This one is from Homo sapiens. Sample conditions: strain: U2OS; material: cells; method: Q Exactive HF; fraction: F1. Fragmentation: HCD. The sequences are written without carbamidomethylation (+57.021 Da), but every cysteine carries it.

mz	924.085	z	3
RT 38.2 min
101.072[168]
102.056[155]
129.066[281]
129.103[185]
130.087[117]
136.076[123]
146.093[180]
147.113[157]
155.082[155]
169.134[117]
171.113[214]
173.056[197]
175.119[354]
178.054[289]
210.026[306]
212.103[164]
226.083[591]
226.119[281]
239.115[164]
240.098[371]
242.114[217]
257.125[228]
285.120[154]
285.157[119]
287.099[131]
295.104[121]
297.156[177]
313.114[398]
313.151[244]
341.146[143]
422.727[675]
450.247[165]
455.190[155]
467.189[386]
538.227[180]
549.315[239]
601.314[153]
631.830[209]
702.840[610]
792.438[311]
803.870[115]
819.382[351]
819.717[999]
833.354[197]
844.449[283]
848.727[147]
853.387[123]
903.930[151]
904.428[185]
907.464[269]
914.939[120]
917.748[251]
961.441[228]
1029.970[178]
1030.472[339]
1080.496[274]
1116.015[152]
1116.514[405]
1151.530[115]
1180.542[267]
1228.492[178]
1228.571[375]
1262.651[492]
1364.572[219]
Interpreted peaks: 819.717 (y23(3+) 13C), 422.727 (y7(2+)), 702.840 (y12(2+)), 1228.571 (y23(2+)), 175.119 (y1), 819.382 (y23(3+)), 1030.472 (y18(2+) 13C), 844.449 (y7), 226.119 (internal-PGA), 129.066 (a1), 1080.496 (y19(2+)), 313.151 (internal-ASPG), 961.441 (y17(2+)), 242.114 (internal-SPG), 904.428 (y16(2+) 13C), 1029.970 (y18(2+)), 297.156 (internal-PGAA), 101.072 (imm(Q)), 601.314 (y5), 1116.015 (y20(2+)), 903.930 (y16(2+)), 341.146 (internal-PQD), 136.076 (imm(Y)), 803.870 (y14(2+)), 1151.530 (y21(2+))
Peptide candidates:
- (ac)-NASPGAATHDSLSDYGPQDSRPTPMR - 0.90
Formula: C114H176N36O43S | Intensity explained: 45% | Cleavages seen: 12 of 25 | Protein: Transcription factor 20 (TCF20, Q9UGU0) | Position in protein: 964-989 | Protein's organism: Homo sapiens | Neutral mass: 2769.233 Da